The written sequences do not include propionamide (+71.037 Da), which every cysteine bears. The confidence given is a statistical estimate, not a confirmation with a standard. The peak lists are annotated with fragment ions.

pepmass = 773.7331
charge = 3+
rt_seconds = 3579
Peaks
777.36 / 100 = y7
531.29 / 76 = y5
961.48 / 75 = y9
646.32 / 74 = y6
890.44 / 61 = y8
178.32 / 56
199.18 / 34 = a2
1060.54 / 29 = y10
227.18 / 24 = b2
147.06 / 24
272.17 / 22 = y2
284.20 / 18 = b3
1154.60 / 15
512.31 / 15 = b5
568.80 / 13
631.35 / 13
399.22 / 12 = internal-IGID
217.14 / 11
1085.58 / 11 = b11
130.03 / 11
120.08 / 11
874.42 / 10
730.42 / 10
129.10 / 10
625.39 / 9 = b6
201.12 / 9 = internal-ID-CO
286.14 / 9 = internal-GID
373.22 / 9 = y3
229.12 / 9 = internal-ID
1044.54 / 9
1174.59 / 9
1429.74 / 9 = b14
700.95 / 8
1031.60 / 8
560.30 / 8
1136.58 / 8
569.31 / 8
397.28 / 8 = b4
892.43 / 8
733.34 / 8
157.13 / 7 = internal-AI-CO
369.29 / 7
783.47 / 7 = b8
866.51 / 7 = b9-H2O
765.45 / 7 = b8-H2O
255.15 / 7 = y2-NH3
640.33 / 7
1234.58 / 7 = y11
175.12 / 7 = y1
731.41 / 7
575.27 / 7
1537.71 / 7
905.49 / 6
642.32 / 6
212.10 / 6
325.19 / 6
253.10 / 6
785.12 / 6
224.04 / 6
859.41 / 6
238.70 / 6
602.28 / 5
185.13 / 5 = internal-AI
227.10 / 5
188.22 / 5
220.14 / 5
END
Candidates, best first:
1. IIGIDLGTTNSCVAIMDGTTPR	confident
Modified residues: only the fixed ones; Calculated monoisotopic mass: 2318.1610 Da; Precursor error: +7.1 ppm; Bond coverage: 16 of 21; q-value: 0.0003; Order not shown by the fragments: G7-T8, T9-S11, G18-T19

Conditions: Sample details: organism: Arabidopsis thaliana; material: recombinant DMC1 protein purified from Escherichia coli; treatment: in vitro ubiquitination assay. Proteolysis: trypsin. Note that the instrument was Orbitrap Fusion Lumos.